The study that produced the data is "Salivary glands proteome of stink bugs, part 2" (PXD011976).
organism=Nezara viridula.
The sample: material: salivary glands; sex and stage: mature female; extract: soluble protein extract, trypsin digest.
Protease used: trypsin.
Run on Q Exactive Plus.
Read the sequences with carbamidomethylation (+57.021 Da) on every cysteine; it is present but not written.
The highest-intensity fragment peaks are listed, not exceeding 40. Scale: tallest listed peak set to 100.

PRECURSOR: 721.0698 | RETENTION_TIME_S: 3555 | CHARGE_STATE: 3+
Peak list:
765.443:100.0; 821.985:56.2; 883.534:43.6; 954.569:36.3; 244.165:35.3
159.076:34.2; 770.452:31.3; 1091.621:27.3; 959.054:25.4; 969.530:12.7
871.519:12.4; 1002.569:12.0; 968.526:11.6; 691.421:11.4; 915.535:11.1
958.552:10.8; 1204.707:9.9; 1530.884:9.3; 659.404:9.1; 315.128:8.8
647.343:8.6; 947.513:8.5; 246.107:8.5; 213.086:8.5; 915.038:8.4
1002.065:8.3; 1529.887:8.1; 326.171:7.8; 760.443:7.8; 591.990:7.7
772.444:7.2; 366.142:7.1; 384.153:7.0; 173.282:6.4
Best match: SASSSVLPDILHAIGNTPLIR - high, 99%
Calculated monoisotopic mass: 2160.1903 Da; Bond coverage: 12 of 20; From protein: cystathionine beta-synthase (NEZAVI_LOCUS3919, A0A9P0EAS1); Protein positions: 39-59; Neutral mass: 2160.188 Da; Stretches of unproven order: S1-A2, P8-D9, G15-R21
Identified fragments: b2 at 159.076; internal-PD at 213.086; b3 at 246.107; b4-18 at 315.128; internal-LPD at 326.171; y12^2+ at 659.404; y14^2+ at 765.443; y7 at 770.452; y15^2+ at 821.985; y16^2+ at 871.519; y8 at 883.534; y17^2+ at 915.038; y17^2+ isotope at 915.535; y9 at 954.569; y18^2+ at 958.552; y19^2+ at 1002.065; y19^2+ isotope at 1002.569; y10 at 1091.621; y11 at 1204.707; y14 at 1529.887; y14 isotope at 1530.884